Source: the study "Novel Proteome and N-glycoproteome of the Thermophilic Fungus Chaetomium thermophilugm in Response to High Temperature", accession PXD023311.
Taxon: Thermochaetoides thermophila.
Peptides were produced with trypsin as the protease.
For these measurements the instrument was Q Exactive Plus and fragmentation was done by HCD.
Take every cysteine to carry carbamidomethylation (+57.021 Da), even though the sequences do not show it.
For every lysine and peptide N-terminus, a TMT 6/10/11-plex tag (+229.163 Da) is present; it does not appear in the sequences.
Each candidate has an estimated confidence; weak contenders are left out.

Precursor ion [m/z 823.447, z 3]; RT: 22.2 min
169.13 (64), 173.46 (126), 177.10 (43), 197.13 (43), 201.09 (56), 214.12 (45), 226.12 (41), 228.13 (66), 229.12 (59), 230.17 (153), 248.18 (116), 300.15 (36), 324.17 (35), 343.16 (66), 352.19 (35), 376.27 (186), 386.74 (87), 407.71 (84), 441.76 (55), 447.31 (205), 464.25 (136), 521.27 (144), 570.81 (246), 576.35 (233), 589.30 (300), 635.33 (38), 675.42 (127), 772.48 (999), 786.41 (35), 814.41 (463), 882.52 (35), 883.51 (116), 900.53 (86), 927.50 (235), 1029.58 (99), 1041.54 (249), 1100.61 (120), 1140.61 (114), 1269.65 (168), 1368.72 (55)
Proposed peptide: TEEPQLNVEVAEQPVEAK
ID confidence: 0.99
Alternatives: none in contention
Modified residues: only the fixed ones
Formula: C102[13C]8H180N24[15N]2O37
Calculated monoisotopic mass: 2467.3212 Da
Matched intensity: 81%
Bond coverage: 14 of 17
Taxon: Chaetomium thermophilum
Interpreted peaks: 169.13 -> PV-28 internal; 197.13 -> PV internal; 201.09 -> AE internal; 214.12 -> NV internal; 226.12 -> PQ internal; 228.13 -> LN internal; 229.12 -> VE internal; 230.17 -> cleaved tag; 300.15 -> EVA internal; 343.16 -> NVE internal; 376.27 -> y1; 386.74 -> y5^2; 441.76 -> y6-18^2; 447.31 -> y2; 576.35 -> y3; 589.30 -> b3; 675.42 -> y4; 772.48 -> y5; 814.41 -> b5; 882.52 -> y6-18; 883.51 -> y6-17; 900.53 -> y6; 927.50 -> b6; 1029.58 -> y7; 1041.54 -> b7; 1100.61 -> y8; 1140.61 -> b8; 1269.65 -> b9; 1368.72 -> b10